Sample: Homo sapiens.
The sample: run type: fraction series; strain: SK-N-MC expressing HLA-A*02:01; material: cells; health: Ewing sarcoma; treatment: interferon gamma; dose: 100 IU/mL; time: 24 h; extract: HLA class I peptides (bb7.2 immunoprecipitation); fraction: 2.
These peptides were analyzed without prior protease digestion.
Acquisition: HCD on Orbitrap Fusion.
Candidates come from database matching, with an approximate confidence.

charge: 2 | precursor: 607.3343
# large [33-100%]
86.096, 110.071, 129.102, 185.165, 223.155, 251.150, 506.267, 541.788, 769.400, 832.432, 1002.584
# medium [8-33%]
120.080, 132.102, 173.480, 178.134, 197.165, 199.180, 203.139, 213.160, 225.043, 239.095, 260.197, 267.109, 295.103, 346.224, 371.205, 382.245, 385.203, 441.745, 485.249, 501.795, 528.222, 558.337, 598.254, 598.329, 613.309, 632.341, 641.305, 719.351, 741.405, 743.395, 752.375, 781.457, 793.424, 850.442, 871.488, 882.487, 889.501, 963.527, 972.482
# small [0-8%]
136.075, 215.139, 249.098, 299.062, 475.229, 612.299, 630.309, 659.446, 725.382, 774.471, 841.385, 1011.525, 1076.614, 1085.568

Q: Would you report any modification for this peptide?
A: Modifications to report: none.

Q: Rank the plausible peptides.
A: KLFNEHIEAL
Confidence in the match: 99%
Also possible: none found

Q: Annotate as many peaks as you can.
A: 132.102 is y1+ +L | 203.139 is y2+ +A | 972.482 is y8+ | 1085.568 is y9+ +L | 632.341 is b5+ | 769.400 is b6+ +H | 385.203 is b6++ | 882.487 is b7+ +I | 441.745 is b7++ | 1011.525 is b8+ +E | 506.267 is b8++ | 541.788 is b9++ +A | 752.375 is b6-NH3+ | 741.405 is a6+ | 598.329 is precursor-H2O++ | 528.222 is int. FNEH | 86.096 is L/I immonium | 110.071 is H immonium | 120.080 is F immonium

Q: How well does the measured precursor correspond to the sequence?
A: m/z (calc) = 607.3324; error = +3.1 ppm.

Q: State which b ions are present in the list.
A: b5, b6, b7, b8 and b9.